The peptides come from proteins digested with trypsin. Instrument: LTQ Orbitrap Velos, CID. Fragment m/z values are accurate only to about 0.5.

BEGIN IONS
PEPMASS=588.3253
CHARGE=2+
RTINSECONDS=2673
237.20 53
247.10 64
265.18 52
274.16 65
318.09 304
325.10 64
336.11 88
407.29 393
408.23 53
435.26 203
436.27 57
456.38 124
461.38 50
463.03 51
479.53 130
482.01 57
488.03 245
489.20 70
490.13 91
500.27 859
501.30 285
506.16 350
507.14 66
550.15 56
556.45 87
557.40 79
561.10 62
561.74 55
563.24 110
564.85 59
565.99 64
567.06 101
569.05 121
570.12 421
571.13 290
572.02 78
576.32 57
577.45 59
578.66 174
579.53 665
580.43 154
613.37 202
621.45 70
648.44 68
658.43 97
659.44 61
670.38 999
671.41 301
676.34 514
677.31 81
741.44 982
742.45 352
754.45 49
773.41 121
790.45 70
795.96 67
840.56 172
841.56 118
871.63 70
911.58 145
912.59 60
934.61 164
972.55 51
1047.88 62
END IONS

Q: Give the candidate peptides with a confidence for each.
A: YTAVAGIPEVR
Confidence in the match: 0.99
Also possible: none

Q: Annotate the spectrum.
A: 274.16 -> y2 | 500.27 -> y4 | 613.37 -> y5 | 670.38 -> y6 | 741.44 -> y7 | 840.56 -> y8 | 911.58 -> y9 | 456.38 -> y9++ | 265.18 -> b2 | 336.11 -> b3 | 435.26 -> b4 | 506.16 -> b5 | 563.24 -> b6 | 676.34 -> b7 | 773.41 -> b8 | 247.10 -> b2-H2O | 318.09 -> b3-H2O | 658.43 -> b7-H2O | 237.20 -> a2 | 648.44 -> a7 | 579.53 -> p-H2O++ | 436.27 -> b4 13C | 501.30 -> y4 13C | 507.14 -> b5 13C | 671.41 -> y6 13C | 677.31 -> b7 13C | 742.45 -> y7 13C | 841.56 -> y8 13C | 912.59 -> y9 13C

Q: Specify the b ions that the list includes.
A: b2, b3, b4, b5, b6, b7 and b8.

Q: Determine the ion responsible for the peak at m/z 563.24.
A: m/z 563.24 is b6: the first 6 residues (YTAVAG), charge 1+.

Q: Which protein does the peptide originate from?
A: Aminotransferase (HDF16_000588, A0A7W7ZA84, Granulicella aggregans), residues 70 to 80.